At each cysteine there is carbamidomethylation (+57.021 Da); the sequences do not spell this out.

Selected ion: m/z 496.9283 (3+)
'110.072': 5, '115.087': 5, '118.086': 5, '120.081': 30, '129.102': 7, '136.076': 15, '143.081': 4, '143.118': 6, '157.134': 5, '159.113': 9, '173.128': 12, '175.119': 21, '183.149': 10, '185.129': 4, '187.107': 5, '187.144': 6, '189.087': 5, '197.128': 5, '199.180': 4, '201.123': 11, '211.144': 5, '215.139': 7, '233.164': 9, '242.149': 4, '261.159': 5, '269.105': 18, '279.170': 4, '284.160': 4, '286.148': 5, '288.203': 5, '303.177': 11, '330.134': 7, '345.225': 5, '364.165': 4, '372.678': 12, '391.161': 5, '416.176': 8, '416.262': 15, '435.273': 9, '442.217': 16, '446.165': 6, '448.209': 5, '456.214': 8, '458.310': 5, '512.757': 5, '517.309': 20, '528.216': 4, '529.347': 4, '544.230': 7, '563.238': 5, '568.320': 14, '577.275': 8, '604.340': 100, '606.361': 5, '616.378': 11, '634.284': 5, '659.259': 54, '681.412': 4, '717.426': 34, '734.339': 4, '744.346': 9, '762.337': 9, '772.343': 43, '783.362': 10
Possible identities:
* MHFQDIISTLQR: 0.90
Elemental formula: C65H105N19O19S | Monoisotopic mass: 1487.7555 Da | Precursor error: +5.1 ppm | Cleavages seen: 10 of 11 | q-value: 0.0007 | Observed mass: 1487.763 Da | Stretches of unproven order: M1-H2
Ions assigned: 110.072 [immonium H], 120.081 [immonium F], 173.128 [int(IS-CO)], 175.119 [y1], 187.144 [int(TL-CO)], 189.087 [int(ST)], 197.128 [int(TL-H2O)], 201.123 [int(IS)], 215.139 [int(TL)], 242.149 [int(LQ)], 269.105 [b2], 286.148 [y2-NH3], 303.177 [y2], 330.134 [b5++], 391.161 [int(FQD)], 416.176 [b3], 416.262 [y3], 517.309 [y4], 528.216 [int(HFQD)], 544.230 [b4], 604.340 [y5], 659.259 [b5], 717.426 [y6], 744.346 [a6], 772.343 [b6]

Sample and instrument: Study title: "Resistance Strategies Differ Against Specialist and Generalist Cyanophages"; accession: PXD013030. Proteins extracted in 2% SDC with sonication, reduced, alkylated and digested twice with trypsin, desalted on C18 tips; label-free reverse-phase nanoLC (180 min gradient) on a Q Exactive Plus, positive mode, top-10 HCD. Cleaved with trypsin. Fragment ions were generated by HCD.